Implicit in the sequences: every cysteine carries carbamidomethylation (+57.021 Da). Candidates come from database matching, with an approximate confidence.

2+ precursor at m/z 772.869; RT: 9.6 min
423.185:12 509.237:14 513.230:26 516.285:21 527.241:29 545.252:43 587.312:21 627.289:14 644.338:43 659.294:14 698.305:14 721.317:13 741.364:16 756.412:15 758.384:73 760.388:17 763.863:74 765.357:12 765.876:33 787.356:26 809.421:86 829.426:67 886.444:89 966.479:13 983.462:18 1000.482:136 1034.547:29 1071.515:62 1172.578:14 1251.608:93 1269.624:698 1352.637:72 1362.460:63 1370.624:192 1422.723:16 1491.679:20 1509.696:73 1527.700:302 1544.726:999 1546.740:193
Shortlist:
1. SSTPTANGANGANGVAR (99%)
Modified residues: none; Molecular formula: C60H101N23O25; Backbone bonds with an ion: 11 of 16; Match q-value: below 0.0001; From protein: Uncharacterized protein (PDIGIT_LOCUS8572, A0A9W4UGG6); Protein positions: 37-53; Species: Periconia digitata; Order not shown by the fragments: S1-T3, N13-A16
Peak annotations: y5 = 516.285 | b6-H2O = 527.241 | b6 = 545.252 | y6 = 587.312 | y7 = 644.338 | b7 = 659.294 | b8-H2O = 698.305 | y8-NH3 = 741.364 | y8 = 758.384 | prec-H2O 2+ = 763.863 | b9 = 787.356 | y9 = 829.426 | y10 = 886.444 | y11-NH3 = 983.462 | y11 = 1000.482 | y12 = 1071.515 | y13 = 1172.578 | y14-H2O = 1251.608 | y14 = 1269.624 | y15-H2O = 1352.637 | b16 = 1370.624 | prec = 1544.726

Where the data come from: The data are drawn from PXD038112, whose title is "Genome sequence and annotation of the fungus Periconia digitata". Source species: Periconia digitata. Recorded for this sample: strain: Y3 (CNCM I-4278); material: mycelium. The protein sample was treated with trypsin for digestion. The instrument in this experiment was timsTOF Pro.